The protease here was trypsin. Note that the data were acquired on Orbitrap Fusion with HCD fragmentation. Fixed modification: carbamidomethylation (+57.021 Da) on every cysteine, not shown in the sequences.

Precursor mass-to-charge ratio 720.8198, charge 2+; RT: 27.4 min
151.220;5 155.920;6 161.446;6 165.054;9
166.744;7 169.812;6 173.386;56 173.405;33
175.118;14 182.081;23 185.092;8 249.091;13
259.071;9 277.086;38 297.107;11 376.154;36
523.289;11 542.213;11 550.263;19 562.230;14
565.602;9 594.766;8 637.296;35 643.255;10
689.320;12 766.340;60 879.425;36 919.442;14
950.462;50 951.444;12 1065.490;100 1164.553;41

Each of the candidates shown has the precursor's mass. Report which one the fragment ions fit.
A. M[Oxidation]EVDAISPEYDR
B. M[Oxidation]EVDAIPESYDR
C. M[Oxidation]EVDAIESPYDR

Choice C, M[Oxidation]EVDAIESPYDR.

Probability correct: 0.99
Peak labels: y1 at 175.118 | int SP at 185.092 | a2 at 249.091 | b2 at 277.086 | b3 at 376.154 | y4 at 550.263 | y5 at 637.296 | y6 at 766.340 | y7 at 879.425 | y8 at 950.462 | y9 at 1065.490 | y10 at 1164.553